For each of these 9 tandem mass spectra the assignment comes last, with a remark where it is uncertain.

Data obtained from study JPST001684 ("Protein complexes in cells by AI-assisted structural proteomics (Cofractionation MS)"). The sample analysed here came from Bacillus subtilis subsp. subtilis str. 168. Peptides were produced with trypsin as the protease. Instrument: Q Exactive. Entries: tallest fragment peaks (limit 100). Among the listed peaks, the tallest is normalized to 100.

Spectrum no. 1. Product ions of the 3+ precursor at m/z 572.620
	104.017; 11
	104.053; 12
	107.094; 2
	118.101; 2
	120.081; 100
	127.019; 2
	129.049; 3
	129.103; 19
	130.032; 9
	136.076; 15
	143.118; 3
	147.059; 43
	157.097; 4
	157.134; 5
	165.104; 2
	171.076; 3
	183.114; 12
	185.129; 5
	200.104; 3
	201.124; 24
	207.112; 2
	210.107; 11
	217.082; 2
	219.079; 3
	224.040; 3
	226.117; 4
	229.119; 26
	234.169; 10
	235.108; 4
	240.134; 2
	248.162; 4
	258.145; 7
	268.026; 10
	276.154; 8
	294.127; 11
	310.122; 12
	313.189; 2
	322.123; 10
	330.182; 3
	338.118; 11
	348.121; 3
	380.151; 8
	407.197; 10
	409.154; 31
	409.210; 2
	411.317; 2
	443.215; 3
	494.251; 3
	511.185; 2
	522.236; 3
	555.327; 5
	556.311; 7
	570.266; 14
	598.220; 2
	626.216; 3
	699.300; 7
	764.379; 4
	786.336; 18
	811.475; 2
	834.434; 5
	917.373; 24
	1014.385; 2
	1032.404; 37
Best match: DAIIRLDMSEYMEK as its M+2 isotope
Estimated confidence: 0.90
What each peak is:
| m/z | ion |
|---|---|
| 276.154 | y2 |
| 407.197 | y3 |
| 570.266 | y4 |
| 699.300 | y5 |
| 786.336 | y6 |
| 917.373 | y7 |
| 1032.404 | y8 |
| 764.379 | y12 2+ |
| 129.103 | y1-H2O |
| 258.145 | y2-H2O |
| 1014.385 | y8-H2O |
| 348.121 | internal MSE |
| 511.185 | internal MSEY |
| 104.053 | immonium M |
| 136.076 | immonium Y |

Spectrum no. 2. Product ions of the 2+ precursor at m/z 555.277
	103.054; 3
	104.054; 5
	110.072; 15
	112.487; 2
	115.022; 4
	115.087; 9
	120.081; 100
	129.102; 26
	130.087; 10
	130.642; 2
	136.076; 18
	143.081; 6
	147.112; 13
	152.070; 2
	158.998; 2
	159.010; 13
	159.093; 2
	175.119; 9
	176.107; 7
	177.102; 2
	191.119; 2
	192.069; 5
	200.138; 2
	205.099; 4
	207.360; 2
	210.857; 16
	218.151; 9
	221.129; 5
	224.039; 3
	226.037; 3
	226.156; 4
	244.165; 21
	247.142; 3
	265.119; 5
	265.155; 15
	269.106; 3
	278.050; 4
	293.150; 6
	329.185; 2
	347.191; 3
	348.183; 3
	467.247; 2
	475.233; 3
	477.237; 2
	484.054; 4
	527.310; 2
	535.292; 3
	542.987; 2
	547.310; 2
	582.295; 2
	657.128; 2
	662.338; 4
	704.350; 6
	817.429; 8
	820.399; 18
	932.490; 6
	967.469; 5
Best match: no confident match

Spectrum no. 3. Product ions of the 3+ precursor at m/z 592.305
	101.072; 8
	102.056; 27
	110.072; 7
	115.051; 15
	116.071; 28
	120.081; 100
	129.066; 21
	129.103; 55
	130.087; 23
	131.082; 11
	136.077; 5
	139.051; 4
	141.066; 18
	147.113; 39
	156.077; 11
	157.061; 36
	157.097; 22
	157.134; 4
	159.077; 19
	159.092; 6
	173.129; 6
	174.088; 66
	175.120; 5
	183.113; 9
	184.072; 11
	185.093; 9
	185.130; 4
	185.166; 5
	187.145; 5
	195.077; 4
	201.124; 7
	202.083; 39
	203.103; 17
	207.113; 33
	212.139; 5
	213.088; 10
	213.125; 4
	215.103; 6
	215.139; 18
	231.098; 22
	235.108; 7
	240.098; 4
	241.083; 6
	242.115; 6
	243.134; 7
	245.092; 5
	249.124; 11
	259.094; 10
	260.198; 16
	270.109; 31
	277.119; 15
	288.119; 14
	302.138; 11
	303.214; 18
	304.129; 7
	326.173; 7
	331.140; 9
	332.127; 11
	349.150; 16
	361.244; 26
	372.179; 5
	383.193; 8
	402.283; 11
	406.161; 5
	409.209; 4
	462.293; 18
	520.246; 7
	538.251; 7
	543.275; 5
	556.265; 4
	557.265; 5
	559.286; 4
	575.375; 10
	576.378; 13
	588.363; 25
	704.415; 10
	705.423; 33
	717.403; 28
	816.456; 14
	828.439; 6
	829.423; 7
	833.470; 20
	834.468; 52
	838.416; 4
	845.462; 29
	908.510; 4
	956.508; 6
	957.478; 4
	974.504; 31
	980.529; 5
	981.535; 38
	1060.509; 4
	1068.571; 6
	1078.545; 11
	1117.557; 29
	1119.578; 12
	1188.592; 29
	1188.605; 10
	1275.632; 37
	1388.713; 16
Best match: VGTELSAE[Methyl]EQEWVRK
Estimated confidence: 0.90
What each peak is:
| m/z | ion |
|---|---|
| 147.113 | y1 |
| 303.214 | y2 |
| 402.283 | y3 |
| 588.363 | y4 |
| 717.403 | y5 |
| 845.462 | y6 |
| 974.504 | y7 |
| 1117.557 | y8 |
| 559.286 | y8 2+ |
| 1188.605 | y9 |
| 1275.632 | y10 |
| 1388.713 | y11 |
| 838.416 | y14 2+ |
| 157.097 | b2 |
| 130.087 | y1-NH3 |
| 828.439 | y6-NH3 |
| 957.478 | y7-NH3 |
| 829.423 | y14-H2O 2+ |
| 129.103 | a2 |
| 270.109 | internal GTE-H2O |
| 288.119 | internal GTE |
| 101.072 | immonium Q |
| 102.056 | immonium E |
| 159.092 | immonium W |

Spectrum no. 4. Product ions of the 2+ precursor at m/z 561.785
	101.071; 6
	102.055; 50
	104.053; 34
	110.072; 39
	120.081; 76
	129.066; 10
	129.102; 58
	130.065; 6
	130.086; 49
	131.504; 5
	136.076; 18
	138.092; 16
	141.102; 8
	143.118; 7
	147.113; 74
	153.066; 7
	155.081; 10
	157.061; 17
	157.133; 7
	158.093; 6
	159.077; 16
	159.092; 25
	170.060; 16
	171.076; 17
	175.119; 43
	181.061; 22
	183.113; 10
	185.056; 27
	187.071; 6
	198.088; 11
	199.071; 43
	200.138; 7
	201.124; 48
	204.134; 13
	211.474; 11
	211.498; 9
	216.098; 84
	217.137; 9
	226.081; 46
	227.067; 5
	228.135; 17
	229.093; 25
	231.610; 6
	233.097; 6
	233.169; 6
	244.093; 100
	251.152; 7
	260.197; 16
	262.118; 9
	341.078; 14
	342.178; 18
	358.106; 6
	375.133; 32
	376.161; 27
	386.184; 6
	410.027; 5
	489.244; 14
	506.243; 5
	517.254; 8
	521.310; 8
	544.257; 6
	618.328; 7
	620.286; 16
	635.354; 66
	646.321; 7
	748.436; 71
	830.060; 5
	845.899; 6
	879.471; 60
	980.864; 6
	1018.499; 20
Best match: NEMINNFIK
Estimated confidence: 0.99
What each peak is:
| m/z | ion |
|---|---|
| 147.113 | y1 |
| 260.197 | y2 |
| 521.310 | y4 |
| 635.354 | y5 |
| 748.436 | y6 |
| 879.471 | y7 |
| 244.093 | b2 |
| 375.133 | b3 |
| 129.102 | y1-H2O |
| 130.086 | y1-NH3 |
| 618.328 | y5-NH3 |
| 226.081 | b2-H2O |
| 227.067 | b2-NH3 |
| 358.106 | b3-NH3 |
| 216.098 | a2 |
| 200.138 | internal IN-CO |
| 228.135 | internal IN |
| 229.093 | internal NN |
| 262.118 | internal NF |
| 342.178 | internal INN |
| 376.161 | internal NNF |
| 489.244 | internal INNF |
| 102.055 | immonium E |
| 104.053 | immonium M |
| 120.081 | immonium F |

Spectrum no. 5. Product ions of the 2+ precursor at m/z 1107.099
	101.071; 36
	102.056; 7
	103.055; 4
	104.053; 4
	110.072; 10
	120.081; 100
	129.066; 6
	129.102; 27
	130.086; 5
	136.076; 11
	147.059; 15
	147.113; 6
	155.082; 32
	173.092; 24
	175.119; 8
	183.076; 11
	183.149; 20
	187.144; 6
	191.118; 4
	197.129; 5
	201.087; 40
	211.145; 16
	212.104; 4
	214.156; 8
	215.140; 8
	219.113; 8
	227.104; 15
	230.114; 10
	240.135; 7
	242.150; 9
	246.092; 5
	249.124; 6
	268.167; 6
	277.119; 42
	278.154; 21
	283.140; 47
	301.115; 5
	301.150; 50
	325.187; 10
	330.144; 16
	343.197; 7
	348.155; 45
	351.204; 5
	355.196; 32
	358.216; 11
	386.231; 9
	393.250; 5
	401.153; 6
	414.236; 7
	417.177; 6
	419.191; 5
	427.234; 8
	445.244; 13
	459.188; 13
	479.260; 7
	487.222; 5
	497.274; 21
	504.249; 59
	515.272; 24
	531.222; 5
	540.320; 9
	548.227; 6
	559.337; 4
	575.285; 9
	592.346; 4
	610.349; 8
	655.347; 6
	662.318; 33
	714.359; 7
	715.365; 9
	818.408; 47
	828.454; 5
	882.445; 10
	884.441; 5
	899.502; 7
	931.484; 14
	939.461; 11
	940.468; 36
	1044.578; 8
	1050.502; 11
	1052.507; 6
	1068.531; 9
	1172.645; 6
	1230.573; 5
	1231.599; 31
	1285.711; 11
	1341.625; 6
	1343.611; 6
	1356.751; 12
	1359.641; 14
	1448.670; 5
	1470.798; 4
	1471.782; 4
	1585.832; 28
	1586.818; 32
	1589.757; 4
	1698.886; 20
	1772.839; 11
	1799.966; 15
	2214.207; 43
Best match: ATQITLNN[Deamidated]ALQLIGVSAPEKM
Estimated confidence: 0.55
Other contenders: ATQITLN[Deamidated]NALQLIGVSAPEKM, probability 0.45
What each peak is for the leading candidate:
| m/z | ion |
|---|---|
| 278.154 | y2 |
| 504.249 | y4 |
| 575.285 | y5 |
| 662.318 | y6 |
| 818.408 | y8 |
| 931.484 | y9 |
| 1044.578 | y10 |
| 1172.645 | y11 |
| 1285.711 | y12 |
| 1356.751 | y13 |
| 1471.782 | y14 |
| 1585.832 | y15 |
| 1698.886 | y16 |
| 1799.966 | y17 |
| 173.092 | b2 |
| 301.150 | b3 |
| 414.236 | b4 |
| 487.222 | y4-NH3 |
| 155.082 | b2-H2O |
| 283.140 | b3-H2O |
| 497.274 | b5-H2O |
| 610.349 | b6-H2O |
| 301.115 | internal NN[Deamidated]A |
| 325.187 | internal TQI-H2O |
| 343.197 | internal TQI |
| 355.196 | internal PEK |
| 101.071 | immonium Q |
| 102.056 | immonium E |
| 104.053 | immonium M |

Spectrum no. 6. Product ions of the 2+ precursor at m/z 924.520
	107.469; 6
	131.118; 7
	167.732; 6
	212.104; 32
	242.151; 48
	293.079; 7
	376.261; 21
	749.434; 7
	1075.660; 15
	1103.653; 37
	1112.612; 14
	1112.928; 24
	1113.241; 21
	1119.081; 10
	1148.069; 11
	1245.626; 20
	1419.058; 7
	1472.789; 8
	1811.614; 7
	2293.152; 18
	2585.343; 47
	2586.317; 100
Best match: unidentified

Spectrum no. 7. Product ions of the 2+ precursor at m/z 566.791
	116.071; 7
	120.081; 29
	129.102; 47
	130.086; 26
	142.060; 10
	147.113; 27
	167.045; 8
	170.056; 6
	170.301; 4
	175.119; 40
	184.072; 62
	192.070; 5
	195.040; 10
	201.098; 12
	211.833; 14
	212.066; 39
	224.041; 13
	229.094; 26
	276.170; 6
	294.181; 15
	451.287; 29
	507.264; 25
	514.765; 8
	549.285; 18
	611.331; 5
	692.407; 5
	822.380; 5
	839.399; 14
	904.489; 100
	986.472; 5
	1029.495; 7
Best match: NNPDRVE[Methyl]FK
Estimated confidence: 0.50
Other contenders: NNPDR[Methyl]VEFK, probability 0.40
What each peak is for the leading candidate:
| m/z | ion |
|---|---|
| 147.113 | y1 |
| 294.181 | y2 |
| 692.407 | y5 |
| 904.489 | y7 |
| 229.094 | b2 |
| 839.399 | b7 |
| 986.472 | b8 |
| 129.102 | y1-H2O |
| 130.086 | y1-NH3 |
| 276.170 | y2-H2O |
| 212.066 | b2-NH3 |
| 822.380 | b7-NH3 |
| 201.098 | a2 |
| 120.081 | immonium F |

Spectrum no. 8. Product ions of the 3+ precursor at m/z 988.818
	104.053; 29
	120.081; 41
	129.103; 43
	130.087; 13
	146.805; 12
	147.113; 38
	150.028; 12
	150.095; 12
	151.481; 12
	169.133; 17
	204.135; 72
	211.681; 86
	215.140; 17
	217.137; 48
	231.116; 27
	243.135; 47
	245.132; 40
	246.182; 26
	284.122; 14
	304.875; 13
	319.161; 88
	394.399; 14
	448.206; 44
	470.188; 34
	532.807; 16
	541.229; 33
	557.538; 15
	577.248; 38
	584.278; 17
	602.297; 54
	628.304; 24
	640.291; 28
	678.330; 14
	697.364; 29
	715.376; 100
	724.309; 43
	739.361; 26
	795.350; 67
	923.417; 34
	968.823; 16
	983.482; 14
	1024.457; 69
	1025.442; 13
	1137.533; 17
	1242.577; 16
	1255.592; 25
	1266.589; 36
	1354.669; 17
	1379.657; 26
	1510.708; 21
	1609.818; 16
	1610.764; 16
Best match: IMTGAQIPEGADAVVMIELTQAFEEN[Deamidated]GK as its M+1 isotope
Estimated confidence: 0.90
What each peak is:
| m/z | ion |
|---|---|
| 147.113 | y1 |
| 204.135 | y2 |
| 319.161 | y3 |
| 448.206 | y4 |
| 577.248 | y5 |
| 724.309 | y6 |
| 795.350 | y7 |
| 923.417 | y8 |
| 1024.457 | y9 |
| 1137.533 | y10 |
| 1266.589 | y11 |
| 1379.657 | y12 |
| 1510.708 | y13 |
| 983.482 | y18 2+ |
| 245.132 | b2 |
| 602.297 | b6 |
| 715.376 | b7 |
| 1255.592 | b13 |
| 1354.669 | b14 |
| 129.103 | y1-H2O |
| 130.087 | y1-NH3 |
| 584.278 | b6-H2O |
| 697.364 | b7-H2O |
| 217.137 | a2 |
| 215.140 | internal LT |
| 231.116 | internal VM |
| 243.135 | internal IE |
| 284.122 | internal PEG |
| 470.188 | internal PEGAD |
| 541.229 | internal PEGADA |
| 104.053 | immonium M |
| 120.081 | immonium F |

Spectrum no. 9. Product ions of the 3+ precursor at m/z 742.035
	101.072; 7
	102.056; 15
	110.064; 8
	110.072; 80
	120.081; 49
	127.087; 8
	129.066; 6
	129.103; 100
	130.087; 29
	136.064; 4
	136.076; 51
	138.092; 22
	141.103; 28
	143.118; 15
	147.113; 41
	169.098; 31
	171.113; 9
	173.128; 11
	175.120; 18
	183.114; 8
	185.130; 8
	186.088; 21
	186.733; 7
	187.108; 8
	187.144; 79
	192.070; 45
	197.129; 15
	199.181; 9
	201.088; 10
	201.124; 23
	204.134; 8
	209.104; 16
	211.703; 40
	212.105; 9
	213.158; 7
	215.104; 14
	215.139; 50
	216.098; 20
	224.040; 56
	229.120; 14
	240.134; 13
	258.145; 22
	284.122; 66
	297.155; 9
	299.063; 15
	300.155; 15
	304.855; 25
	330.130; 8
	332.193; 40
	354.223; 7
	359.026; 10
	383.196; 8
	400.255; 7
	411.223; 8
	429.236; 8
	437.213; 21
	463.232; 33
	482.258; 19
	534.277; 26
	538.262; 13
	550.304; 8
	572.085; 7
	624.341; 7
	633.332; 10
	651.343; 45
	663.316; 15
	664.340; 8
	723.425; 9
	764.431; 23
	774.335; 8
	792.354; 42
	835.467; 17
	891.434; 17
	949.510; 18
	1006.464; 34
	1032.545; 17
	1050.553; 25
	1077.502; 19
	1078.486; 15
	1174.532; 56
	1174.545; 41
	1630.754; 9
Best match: TLADHLLANTPADVEEAMGQK
Estimated confidence: 0.99
What each peak is:
| m/z | ion |
|---|---|
| 147.113 | y1 |
| 138.092 | y2 2+ |
| 332.193 | y3 |
| 463.232 | y4 |
| 534.277 | y5 |
| 663.316 | y6 |
| 792.354 | y7 |
| 891.434 | y8 |
| 1006.464 | y9 |
| 1077.502 | y10 |
| 1174.545 | y11 |
| 215.139 | b2 |
| 538.262 | b5 |
| 651.343 | b6 |
| 764.431 | b7 |
| 835.467 | b8 |
| 949.510 | b9 |
| 1050.553 | b10 |
| 129.103 | y1-H2O |
| 130.087 | y1-NH3 |
| 258.145 | y2-NH3 |
| 774.335 | y7-H2O |
| 437.213 | y8-H2O 2+ |
| 197.129 | b2-H2O |
| 383.196 | b4-H2O |
| 633.332 | b6-H2O |
| 1032.545 | b10-H2O |
| 187.144 | a2 |
| 141.103 | internal PA-CO |
| 169.098 | internal PA |
| 185.130 | internal LA |
| 186.088 | internal AN |
| 187.108 | internal DV-CO |
| 201.088 | internal EA |
| 201.124 | internal VE-CO |
| 215.104 | internal DV |
| 216.098 | internal NT |
| 229.120 | internal VE |
| 284.122 | internal PAD |
| 300.155 | internal LAD |
| 330.130 | internal EEA |
| 101.072 | immonium Q |
| 102.056 | immonium E |
| 110.072 | immonium H |